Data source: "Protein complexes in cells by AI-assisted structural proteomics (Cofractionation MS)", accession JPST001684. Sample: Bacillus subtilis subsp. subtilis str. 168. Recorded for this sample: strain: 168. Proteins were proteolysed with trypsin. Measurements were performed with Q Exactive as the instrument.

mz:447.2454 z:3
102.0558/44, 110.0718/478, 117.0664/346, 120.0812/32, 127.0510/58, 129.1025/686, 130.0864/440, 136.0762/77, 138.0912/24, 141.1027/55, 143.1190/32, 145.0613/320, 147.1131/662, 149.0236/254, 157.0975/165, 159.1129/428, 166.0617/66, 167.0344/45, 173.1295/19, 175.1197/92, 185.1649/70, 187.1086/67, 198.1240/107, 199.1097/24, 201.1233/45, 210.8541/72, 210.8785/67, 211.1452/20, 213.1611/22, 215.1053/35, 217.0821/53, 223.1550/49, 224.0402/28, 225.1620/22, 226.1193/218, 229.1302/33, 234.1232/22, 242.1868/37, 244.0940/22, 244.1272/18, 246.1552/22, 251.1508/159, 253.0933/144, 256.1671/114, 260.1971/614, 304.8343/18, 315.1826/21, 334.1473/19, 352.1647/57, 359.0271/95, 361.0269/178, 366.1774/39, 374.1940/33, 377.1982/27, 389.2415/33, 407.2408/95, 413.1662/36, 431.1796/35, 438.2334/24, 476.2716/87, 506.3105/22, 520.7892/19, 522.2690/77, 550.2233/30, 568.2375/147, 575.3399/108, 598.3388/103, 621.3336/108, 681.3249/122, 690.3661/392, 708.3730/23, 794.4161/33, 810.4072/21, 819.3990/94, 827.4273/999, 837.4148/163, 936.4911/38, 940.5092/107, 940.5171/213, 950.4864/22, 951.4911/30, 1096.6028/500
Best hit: GSVGVIHDVSEIK (near certain)
Molecular formula: C58H98N16O20; Matched intensity: 74%; Bond coverage: 10 of 12; Protein: Putative sigma L-dependent transcriptional regulator YqiR (yqiR, P54529); Location: 331-343; Protein's organism: Bacillus subtilis; Neutral mass: 1338.714 Da; Order taken from the database: G1-S2, G4-V5
What each peak is: 102.0558 = Imm-E, 110.0718 = Imm-H, 117.0664 = a2, 127.0510 = b2-H2O, 129.1025 = y1-H2O, 130.0864 = y1-NH3, 145.0613 = b2, 147.1131 = y1, 157.0975 = VG internal, 159.1129 = SV-CO internal, 185.1649 = VI-CO internal, 187.1086 = SV internal, 213.1611 = VI internal, 215.1053 = DV internal, 217.0821 = SE internal, 223.1550 = IH-CO internal, 226.1193 = b3-H2O, 242.1868 = y2-H2O, 244.1272 = b3, 251.1508 = IH internal, 253.0933 = HD internal, 256.1671 = VGV internal, 260.1971 = y2, 352.1647 = HDV internal, 366.1774 = IHD internal, 374.1940 = b8-H2O²⁺, 389.2415 = y3, 407.2408 = GVIH internal, 431.1796 = DVSE internal, 476.2716 = y4, 575.3399 = y5, 598.3388 = y11²⁺, 690.3661 = y6, 810.4072 = y7-NH3, 827.4273 = y7, 940.5092 = y8, 951.4911 = b10, 1096.6028 = y10